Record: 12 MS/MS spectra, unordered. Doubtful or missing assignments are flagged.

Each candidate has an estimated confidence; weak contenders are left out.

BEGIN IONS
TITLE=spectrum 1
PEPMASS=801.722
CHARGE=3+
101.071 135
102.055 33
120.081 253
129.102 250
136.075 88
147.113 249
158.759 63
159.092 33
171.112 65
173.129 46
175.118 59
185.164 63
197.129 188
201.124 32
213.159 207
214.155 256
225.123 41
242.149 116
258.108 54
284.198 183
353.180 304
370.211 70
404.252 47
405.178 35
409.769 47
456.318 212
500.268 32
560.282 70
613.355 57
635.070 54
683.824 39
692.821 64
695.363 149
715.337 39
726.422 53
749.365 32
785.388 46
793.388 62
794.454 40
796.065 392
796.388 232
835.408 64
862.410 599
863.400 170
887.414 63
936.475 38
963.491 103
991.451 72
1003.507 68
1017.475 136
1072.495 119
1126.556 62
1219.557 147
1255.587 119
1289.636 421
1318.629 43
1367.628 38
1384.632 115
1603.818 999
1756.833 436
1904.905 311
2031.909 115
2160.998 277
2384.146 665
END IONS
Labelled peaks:
147.11,y1 +K
404.25,y3 +EK
963.49,y8
1126.56,y9 +Y
1255.59,y10 +E
1384.63,y11 +E
692.82,y11++
749.37,y12++ +I
835.41,y14++ +TA
1756.83,y15 +S
2161.00,y18 +QEF
242.15,b2 +QL
370.21,b3 +Q
129.10,y1-H2O
1367.63,y11-NH3
683.82,y11-H2O++
1072.50,y18-NH3++
225.12,b2-NH3
353.18,b3-NH3
715.34,b6-H2O
887.41,b8-H2O
101.07,a1
214.16,a2
405.18,int QEF
102.06,E immonium
120.08,F immonium
136.08,Y immonium
ID: QLQEFSTAIEEYNC(+57.02)ALTEKK isolated at M+1
Assignment confidence: high
Modifications: carbamidomethylation on C14 | Formula: C104H164N26O37S | Monoisotopic mass: 2401.1471 Da | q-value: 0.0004

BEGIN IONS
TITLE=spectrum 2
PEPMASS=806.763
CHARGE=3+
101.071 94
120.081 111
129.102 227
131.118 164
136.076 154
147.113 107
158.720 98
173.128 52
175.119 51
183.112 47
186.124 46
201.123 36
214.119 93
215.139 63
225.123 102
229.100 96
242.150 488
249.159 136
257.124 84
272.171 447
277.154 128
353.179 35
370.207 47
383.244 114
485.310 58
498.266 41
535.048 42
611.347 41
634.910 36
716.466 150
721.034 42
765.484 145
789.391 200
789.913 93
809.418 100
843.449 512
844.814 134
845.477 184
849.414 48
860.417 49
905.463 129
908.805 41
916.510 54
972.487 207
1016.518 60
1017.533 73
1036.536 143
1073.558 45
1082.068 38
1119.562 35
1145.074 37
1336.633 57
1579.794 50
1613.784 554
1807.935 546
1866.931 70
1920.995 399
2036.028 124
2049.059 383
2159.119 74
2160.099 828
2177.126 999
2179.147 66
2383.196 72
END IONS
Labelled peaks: none
ID: none found

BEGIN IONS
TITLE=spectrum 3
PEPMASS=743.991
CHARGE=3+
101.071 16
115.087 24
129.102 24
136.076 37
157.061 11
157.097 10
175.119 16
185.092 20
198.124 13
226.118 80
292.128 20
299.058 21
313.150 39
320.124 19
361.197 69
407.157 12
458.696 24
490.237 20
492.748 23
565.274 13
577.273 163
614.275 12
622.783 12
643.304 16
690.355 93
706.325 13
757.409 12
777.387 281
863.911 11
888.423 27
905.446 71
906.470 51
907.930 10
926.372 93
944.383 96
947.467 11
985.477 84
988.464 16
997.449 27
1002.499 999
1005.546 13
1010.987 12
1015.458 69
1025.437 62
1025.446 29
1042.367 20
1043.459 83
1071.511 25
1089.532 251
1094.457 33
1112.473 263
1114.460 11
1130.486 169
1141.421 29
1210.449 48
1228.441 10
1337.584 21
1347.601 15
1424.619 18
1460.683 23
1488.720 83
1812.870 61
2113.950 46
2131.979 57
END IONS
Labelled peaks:
175.12,y1 +R
361.20,y2 +W
490.24,y3 +E
577.27,y4 +S
690.36,y5 +L
777.39,y6 +S
905.45,y7 +Q
1002.50,y8 +P
1089.53,y9 +S
1812.87,y17
988.46,y18++ +Y
1042.37,b10
1141.42,b11 +V
888.42,y7-NH3
985.48,y8-NH3
492.75,y8-H2O++
1071.51,y9-H2O
157.06,b2-H3PO4
320.12,b3-H3PO4
407.16,b4-H3PO4
944.38,b10-H3PO4
1043.46,b11-H3PO4
1130.49,b12-H3PO4
1210.45,b12-H2O
614.28,b13-H3PO4++
926.37,b18-H2O++
157.10,int SP-CO
185.09,int SP
198.12,int PQ-CO
226.12,int PQ
313.15,int SPQ
101.07,Q immonium
136.08,Y immonium
ID: SS(+79.97)YSSQHGGAVSPQSLSEWR
Assignment confidence: low
Other possibilities: S(+79.97)SYSSQHGGAVSPQSLSEWR (low)
The doubt is over which residue is modified.

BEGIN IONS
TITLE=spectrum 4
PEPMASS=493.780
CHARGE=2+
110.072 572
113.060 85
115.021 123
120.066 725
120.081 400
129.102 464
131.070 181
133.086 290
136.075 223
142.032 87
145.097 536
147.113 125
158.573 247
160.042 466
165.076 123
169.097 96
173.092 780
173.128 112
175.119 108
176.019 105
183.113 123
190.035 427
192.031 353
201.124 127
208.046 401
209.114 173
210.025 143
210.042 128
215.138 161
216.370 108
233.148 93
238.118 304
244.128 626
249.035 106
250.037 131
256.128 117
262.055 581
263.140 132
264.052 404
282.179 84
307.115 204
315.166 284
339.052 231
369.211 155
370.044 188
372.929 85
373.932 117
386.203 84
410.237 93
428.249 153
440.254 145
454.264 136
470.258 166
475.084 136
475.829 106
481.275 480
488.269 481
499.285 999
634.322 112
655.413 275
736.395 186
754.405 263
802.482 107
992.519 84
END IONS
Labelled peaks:
120.07,y1 +T
233.15,y2 +L
488.27,y5 +PAS
173.09,b2 +TA
244.13,b3 +A
315.17,b4 +A
428.25,b5 +L
499.29,b6 +A
754.41,b9 +PAS
215.14,y2-H2O
470.26,y5-H2O
410.24,b5-H2O
481.28,b6-H2O
736.40,b9-H2O
145.10,a2
238.12,int PAS-H2O
256.13,int PAS
282.18,int LAP
369.21,int PASL
ID: TAAALAPASLT
Assignment confidence: high
Modifications: none | Formula: C43H75N11O15 | Monoisotopic mass: 985.5444 Da | Peptide ends: one end was not made by the enzyme

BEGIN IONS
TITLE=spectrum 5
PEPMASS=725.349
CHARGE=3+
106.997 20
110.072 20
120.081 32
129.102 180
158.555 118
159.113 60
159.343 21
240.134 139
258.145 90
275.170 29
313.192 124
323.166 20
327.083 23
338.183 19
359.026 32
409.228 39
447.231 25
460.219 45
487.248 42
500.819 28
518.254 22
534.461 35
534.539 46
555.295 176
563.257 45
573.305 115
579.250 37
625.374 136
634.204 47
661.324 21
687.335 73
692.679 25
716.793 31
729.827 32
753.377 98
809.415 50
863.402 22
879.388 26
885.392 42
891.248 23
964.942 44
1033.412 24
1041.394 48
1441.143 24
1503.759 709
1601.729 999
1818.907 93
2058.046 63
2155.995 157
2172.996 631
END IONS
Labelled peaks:
275.17,y2 +QK
625.37,y5 +PPR
313.19,y5++
863.40,y7 +AS(+79.97)
518.25,y9++ +AT
1601.73,y14
258.15,b2 +EK
460.22,b4 +MA
573.31,b5 +L
129.10,y1-H2O
1503.76,y14-H3PO4
1818.91,y17-H3PO4
240.13,b2-H2O
555.30,b5-H2O
692.68,precursor-H3PO4+++
ID: EKMALPPQEDATAS(+79.97)PPRQK
Assignment confidence: fairly high
Modifications: phosphorylation on S14 | Formula: C89H149N26O33PS | Monoisotopic mass: 2173.0239 Da | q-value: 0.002

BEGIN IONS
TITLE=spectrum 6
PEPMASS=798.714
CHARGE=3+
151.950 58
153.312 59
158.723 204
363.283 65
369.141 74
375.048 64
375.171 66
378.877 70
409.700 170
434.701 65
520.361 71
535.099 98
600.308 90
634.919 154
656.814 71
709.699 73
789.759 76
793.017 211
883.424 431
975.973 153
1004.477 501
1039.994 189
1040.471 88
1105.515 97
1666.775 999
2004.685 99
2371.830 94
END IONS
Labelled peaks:
656.81,y11++
1666.78,y15
883.42,y16++ +V
975.97,y18++ +GQ
1004.48,y19++ +G
1039.99,y20++ +A
369.14,b4-NH3
ID: ANEAGGQVGPEAPRPPETSPEM(+15.99)R isolated at M+1
Assignment confidence: low
Other possibilities: ANEAGGQVGPEAP(+15.99)RPPETSPEMR isolated at M+1 (very low); ANEAGGQVGPEAPRP(+15.99)PETSPEMR isolated at M+1 (very low); ANEAGGQVGPEAPRPP(+15.99)ETSPEMR isolated at M+1 (very low)
The doubt is over which residue is modified.

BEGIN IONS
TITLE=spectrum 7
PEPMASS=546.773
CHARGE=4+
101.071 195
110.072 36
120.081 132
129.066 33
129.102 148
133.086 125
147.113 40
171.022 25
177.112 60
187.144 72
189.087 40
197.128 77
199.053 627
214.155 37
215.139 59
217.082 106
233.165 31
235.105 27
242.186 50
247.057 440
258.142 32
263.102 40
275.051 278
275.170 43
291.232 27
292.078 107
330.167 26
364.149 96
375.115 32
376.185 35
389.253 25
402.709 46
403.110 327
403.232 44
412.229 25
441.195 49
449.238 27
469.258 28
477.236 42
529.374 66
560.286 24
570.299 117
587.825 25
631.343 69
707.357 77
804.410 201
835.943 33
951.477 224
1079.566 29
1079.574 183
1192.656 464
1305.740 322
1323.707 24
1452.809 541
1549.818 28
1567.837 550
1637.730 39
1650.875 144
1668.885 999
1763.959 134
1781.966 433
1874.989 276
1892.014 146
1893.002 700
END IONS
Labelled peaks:
147.11,y1 +K
275.17,y2 +Q
412.23,y3 +H
570.30,y5 +SA
707.36,y6 +H
804.41,y7 +P
402.71,y7++
951.48,y8 +F
1079.57,y9 +K
1192.66,y10 +L
1305.74,y11 +I
1452.81,y12 +F
1567.84,y13 +D
1668.89,y14 +T
1781.97,y15 +L
1893.00,y16 +Q(-17.03)
292.08,b2 +C(+57.02)M
403.11,b3 +Q(-17.03)
129.10,y1-H2O
258.14,y2-NH3
587.83,y10-H2O++
1549.82,y13-H2O
1650.88,y14-H2O
1763.96,y15-H2O
1874.99,y16-H2O
375.12,a3
187.14,int LT-CO
189.09,int TD-CO
197.13,int LT-H2O
215.14,int LT
217.08,int TD
242.19,int LK
263.10,int DF
330.17,int LTD
364.15,int TDF
376.19,int DFI
389.25,int LKF
441.20,int Q(-17.03)LTD
477.24,int LTDF
101.07,Q immonium
110.07,H immonium
120.08,F immonium
ID: C(+57.02)MQ(-17.03)LTDFILKFPHSAHQK
Assignment confidence: medium

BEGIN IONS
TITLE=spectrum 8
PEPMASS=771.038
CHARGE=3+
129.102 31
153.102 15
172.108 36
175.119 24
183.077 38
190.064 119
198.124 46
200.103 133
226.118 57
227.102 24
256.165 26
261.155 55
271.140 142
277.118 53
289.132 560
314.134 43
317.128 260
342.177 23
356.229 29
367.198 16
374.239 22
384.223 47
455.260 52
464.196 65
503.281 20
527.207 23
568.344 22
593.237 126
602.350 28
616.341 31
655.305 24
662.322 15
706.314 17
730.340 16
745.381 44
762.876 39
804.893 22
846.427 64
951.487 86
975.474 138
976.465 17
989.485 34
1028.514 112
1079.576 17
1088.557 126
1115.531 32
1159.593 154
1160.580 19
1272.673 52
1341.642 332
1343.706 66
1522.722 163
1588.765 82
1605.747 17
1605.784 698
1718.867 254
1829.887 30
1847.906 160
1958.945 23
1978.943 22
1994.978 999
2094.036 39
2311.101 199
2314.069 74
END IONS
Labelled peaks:
261.16,y2 +NK
374.24,y3 +I
503.28,y4 +E
602.35,y5 +V
951.49,y8 +PHD
1079.58,y9 +K
1605.78,y14
1718.87,y15 +L
1847.91,y16 +E
1994.98,y17 +F
2094.04,y18 +V
317.13,b2 +(+57.02)-C(+57.02)V
464.20,b3 +F
593.24,b4 +E
706.31,b5 +L
129.10,y1-H2O
356.23,y3-H2O
1588.77,y14-NH3
1829.89,y16-H2O
989.49,y17-NH3++
190.06,a1
289.13,a2
2311.10,precursor
277.12,int FE
527.21,int PAEND
655.31,int PAENDK
ID: (+57.02)-C(+57.02)VFELPAENDKPHDVEINK
Assignment confidence: fairly high
Modifications: carbamidomethylation on the N-terminus and carbamidomethylation on C1 | Formula: C100H155N27O34S | Monoisotopic mass: 2310.0950 Da | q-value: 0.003

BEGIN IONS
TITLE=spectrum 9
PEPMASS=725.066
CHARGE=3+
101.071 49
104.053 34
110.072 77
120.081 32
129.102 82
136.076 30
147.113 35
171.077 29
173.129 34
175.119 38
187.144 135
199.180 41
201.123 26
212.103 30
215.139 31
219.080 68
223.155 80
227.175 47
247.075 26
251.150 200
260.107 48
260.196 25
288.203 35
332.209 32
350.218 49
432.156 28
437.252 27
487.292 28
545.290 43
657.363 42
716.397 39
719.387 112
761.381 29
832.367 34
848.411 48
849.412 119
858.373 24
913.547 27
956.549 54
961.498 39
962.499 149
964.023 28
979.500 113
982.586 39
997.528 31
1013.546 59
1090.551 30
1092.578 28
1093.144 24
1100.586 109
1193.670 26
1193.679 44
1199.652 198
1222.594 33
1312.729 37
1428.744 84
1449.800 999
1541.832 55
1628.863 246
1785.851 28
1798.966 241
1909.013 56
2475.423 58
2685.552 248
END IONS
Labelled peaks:
175.12,y1 +R
487.29,y5
719.39,y7 +TM
979.50,y9 +PY
982.59,b9
1193.68,b11 +PN
964.02,b18++
961.50,y9-H2O
1909.01,b18-H2O
104.05,M immonium
110.07,H immonium
136.08,Y immonium
962.50,y9-H2O iso1
ID: GLLLHHPTLPNPYTMAVAAR isolated at M+1
Assignment confidence: medium

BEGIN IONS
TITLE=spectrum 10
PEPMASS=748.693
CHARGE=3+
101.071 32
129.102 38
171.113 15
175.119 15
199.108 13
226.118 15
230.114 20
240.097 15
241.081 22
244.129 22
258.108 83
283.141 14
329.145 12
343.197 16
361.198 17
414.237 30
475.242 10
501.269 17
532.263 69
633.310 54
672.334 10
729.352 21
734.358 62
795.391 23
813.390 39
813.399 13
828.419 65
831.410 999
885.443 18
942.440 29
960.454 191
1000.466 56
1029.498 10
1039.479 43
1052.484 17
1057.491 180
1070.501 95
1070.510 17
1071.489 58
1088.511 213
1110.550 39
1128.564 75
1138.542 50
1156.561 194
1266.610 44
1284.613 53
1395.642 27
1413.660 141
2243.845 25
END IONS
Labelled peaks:
1000.47,y8
1057.49,y9 +G
129.10,b2++ +KK
672.33,b11++
1039.48,y9-H2O
101.07,Q immonium
ID: KKS(+79.97)LIDQFFGVEFETTM(+15.99)K
Assignment confidence: low

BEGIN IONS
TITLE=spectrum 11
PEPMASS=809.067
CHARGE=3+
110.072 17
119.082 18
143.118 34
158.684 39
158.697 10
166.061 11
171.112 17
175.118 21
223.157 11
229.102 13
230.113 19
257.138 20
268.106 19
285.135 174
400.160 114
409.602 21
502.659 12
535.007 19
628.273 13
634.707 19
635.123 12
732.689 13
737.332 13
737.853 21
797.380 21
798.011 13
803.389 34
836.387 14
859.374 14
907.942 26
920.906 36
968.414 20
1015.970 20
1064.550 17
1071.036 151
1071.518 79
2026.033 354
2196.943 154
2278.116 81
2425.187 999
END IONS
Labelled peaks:
175.12,y1 +R
2026.03,y18
1071.04,y19++ +D
2278.12,y20 +H
285.14,b2 +FH
400.16,b3 +D
737.85,b13++
836.39,b15-H2O++
257.14,a2
803.39,precursor-NH3+++
2425.19,precursor
110.07,H immonium
ID: FHDPDSAVVAQH(+57.02)LTNTVFVDR
Assignment confidence: very low
Other possibilities: FHDPD(+57.02)SAVVAQHLTNTVFVDR (very low)
The doubt is over which residue is modified.

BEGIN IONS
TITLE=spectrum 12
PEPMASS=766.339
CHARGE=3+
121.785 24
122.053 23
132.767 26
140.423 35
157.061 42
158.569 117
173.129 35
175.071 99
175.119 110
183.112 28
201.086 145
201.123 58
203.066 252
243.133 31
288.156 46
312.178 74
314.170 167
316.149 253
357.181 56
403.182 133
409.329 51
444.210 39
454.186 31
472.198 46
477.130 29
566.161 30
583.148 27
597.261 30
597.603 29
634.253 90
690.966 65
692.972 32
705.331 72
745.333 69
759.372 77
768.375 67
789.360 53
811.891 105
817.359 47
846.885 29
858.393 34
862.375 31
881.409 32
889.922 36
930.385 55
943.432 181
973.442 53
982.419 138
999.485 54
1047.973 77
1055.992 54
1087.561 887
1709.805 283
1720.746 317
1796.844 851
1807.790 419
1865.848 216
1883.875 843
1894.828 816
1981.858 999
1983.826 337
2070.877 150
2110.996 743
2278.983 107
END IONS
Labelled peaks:
175.12,y1 +R
312.18,y2 +H
745.33,y13++
817.36,y15++ +GS
1720.75,y16 +S
1807.79,y17 +S
1894.83,y18 +S
1981.86,y19 +S
1047.97,y20++ +L
203.07,b2 +SD
316.15,b3 +L
403.18,b4 +S
768.38,y15-H3PO4++
811.89,y16-H3PO4++
1709.81,y17-H3PO4
1796.84,y18-H3PO4
1883.88,y19-H3PO4
982.42,y19-H2O++
472.20,b5-H2O
175.07,a2
288.16,a3
173.13,int LS-CO
183.11,int LS-H2O
201.12,int LS
243.13,int LE
ID: SDLSSSSGSLSLS(+79.97)HGSSSLEHR
Assignment confidence: very low
Other possibilities: SDLSSSSGSLSLSHGSSS(+79.97)LEHR (very low); SDLSSSSGSLSLSHGSS(+79.97)SLEHR (very low); SDLSSSSGSLSLSHGS(+79.97)SSLEHR (very low)
The doubt is over which residue is modified.

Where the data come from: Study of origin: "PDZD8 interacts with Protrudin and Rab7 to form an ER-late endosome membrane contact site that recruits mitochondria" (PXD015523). The specimen is from Homo sapiens. The protease here was trypsin. Measured on Q Exactive Plus. Fragment m/z values are singly charged equivalents where a charge could be assigned, and as recorded otherwise.